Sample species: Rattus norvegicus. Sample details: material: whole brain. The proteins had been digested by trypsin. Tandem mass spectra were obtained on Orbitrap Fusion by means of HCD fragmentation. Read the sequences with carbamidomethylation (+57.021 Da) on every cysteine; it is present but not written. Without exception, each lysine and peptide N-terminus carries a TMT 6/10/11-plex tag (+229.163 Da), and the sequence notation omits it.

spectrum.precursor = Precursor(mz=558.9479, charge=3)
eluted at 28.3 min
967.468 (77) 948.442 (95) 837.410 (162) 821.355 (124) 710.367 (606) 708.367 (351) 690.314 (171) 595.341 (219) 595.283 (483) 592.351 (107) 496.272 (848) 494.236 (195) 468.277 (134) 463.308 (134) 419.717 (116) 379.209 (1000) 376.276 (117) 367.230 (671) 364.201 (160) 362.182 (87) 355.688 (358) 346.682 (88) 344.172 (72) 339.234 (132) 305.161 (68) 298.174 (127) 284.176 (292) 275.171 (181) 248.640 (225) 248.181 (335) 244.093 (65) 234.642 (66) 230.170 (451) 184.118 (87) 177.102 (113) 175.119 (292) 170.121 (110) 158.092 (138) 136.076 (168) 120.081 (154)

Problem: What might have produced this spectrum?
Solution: HEVDQELTDGFR
Est. probability: 99%
Competing matches: nothing close

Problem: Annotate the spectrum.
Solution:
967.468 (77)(b6) 948.442 (95)(y8-NH3) 837.410 (162)(y7) 821.355 (124)(none) 710.367 (606)(b4) 708.367 (351)(y6) 690.314 (171)(none) 595.341 (219)(b3) 595.283 (483)(y5) 592.351 (107)(none) 496.272 (848)(b2) 494.236 (195)(y4) 468.277 (134)(a2) 463.308 (134)(none) 419.717 (116)(b5²⁺) 379.209 (1000)(y3) 376.276 (117)(none) 367.230 (671)(b1) 364.201 (160)(none) 362.182 (87)(y3-NH3) 355.688 (358)(b4²⁺) 346.682 (88)(b4-H2O²⁺) 344.172 (72)(none) 339.234 (132)(a1) 305.161 (68)(y2-NH3) 298.174 (127)(b3²⁺) 284.176 (292)(none) 275.171 (181)(none) 248.640 (225)(b2²⁺) 248.181 (335)(none) 244.093 (65)(internal-DQ) 234.642 (66)(none) 230.170 (451)(whole tag) 184.118 (87)(b1²⁺) 177.102 (113)(none) 175.119 (292)(y1) 170.121 (110)(none) 158.092 (138)(y1-NH3) 136.076 (168)(none) 120.081 (154)(Imm-F)